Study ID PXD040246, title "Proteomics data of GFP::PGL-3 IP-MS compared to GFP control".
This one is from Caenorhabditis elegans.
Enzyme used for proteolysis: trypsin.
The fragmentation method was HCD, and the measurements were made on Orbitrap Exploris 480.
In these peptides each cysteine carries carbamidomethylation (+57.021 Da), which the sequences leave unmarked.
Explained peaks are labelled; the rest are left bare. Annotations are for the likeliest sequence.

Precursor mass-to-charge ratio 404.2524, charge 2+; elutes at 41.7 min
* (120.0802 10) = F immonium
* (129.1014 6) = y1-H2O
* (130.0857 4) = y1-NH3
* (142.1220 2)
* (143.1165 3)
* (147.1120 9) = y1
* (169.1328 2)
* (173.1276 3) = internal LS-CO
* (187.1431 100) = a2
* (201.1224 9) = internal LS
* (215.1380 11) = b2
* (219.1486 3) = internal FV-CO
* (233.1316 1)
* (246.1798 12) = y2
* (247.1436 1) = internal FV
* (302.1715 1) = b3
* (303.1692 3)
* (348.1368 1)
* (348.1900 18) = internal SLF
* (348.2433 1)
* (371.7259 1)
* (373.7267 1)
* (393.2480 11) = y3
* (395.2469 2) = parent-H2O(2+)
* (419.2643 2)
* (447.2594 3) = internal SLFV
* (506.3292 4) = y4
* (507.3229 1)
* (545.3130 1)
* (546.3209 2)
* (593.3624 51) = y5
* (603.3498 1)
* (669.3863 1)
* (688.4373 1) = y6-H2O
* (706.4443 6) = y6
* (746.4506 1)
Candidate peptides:
1. TLSLFVK, probability 99%
PTMs: none; Chemical formula: C39H66N8O10; Monoisotopic mass: 806.4902 Da; Precursor mass error: +0.1 ppm; Explained intensity: 91%; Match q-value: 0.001; Protein: GATOR complex protein NPRL3 (nprl-3, Q20069); Position in protein: 458-464